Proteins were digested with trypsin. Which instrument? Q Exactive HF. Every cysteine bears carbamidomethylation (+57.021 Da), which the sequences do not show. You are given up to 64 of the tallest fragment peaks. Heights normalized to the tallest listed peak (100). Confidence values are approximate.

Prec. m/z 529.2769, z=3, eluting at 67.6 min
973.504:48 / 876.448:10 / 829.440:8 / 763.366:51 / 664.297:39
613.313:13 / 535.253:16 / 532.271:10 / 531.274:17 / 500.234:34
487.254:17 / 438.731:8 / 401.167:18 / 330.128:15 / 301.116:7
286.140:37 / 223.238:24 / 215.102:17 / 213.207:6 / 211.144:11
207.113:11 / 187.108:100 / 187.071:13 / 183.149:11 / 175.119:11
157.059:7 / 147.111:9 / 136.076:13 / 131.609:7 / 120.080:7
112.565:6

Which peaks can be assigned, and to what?
147.111 = y1, 183.149 = int(LP-CO), 187.071 = int(DA), 187.108 = a2, 211.144 = int(LP), 215.102 = b2, 286.140 = int(VDA), 330.128 = b3, 401.167 = b4, 438.731 = y7++, 487.254 = y8++, 500.234 = b5, 535.253 = y4, 613.313 = b6, 664.297 = y5, 763.366 = y6, 876.448 = y7, 973.504 = y8

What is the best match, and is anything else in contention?
1) DVDAVLPLVEECVK, 99%

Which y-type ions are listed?
y1, y4, y5, y6, y7 and y8.

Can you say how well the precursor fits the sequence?
Expected m/z 529.2762; deviation +1.2 ppm.